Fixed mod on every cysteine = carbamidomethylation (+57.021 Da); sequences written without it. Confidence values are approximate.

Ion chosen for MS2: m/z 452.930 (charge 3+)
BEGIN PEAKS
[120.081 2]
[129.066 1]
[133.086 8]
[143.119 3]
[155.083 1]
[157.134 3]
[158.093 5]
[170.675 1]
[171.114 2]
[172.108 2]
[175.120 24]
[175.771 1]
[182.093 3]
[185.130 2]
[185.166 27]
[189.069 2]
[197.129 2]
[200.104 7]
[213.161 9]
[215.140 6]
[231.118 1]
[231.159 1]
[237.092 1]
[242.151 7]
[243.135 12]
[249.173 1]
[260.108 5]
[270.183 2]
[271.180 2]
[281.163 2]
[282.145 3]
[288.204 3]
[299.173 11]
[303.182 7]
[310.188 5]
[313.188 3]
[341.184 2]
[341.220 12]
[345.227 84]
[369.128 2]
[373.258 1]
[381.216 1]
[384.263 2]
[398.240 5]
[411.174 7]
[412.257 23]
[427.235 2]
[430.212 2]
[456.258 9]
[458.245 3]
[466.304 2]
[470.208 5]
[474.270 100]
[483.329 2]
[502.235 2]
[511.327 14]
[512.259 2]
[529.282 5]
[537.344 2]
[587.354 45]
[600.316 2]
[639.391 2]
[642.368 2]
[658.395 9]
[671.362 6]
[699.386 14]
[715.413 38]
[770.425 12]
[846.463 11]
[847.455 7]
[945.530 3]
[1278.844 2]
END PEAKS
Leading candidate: VIQAVMGALEGLR, very high, 99%
Molecular formula: C59H105N17O17S; Calculated monoisotopic mass: 1355.7595 Da; Explained intensity: 84%; Cleavages seen: 11 of 12; From protein: Splicing factor 3B subunit 1 (SF3B1, O75533); Protein positions: 1226-1238; Order not fixed by the main ion series: V1-I2
Peak identities: 175.12 [y1 +R]; 288.20 [y2 +L]; 345.23 [y3 +G]; 474.27 [y4 +E]; 587.35 [y5 +L]; 658.40 [y6 +A]; 715.41 [y7 +G]; 846.46 [y8 +M]; 945.53 [y9 +V]; 213.16 [b2 +VI]; 341.22 [b3 +Q]; 412.26 [b4 +A]; 511.33 [b5 +V]; 642.37 [b6 +M]; 699.39 [b7 +G]; 770.43 [b8 +A]; 158.09 [y1-NH3]; 271.18 [y2-NH3]; 456.26 [y4-H2O]; 185.17 [a2]; 384.26 [a4]; 483.33 [a5]; 129.07 [int(GA)]; 143.12 [int(AV-CO)]; 157.13 [int(AL-CO)]; 171.11 [int(AV)]; 172.11 [int(QA-CO)]; 185.13 [int(AL)]; 189.07 [int(MG)]; 200.10 [int(QA)]; 215.14 [int(LE-CO)]; 231.12 [int(VM)]; 242.15 [int(IQ)]; 243.14 [int(LE)]; 260.11 [int(MGA)]; 299.17 [int(QAV)]; 313.19 [int(IQA)]; 430.21 [int(QAVM)]

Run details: Species sampled: Homo sapiens. Tandem mass spectra were obtained by HCD.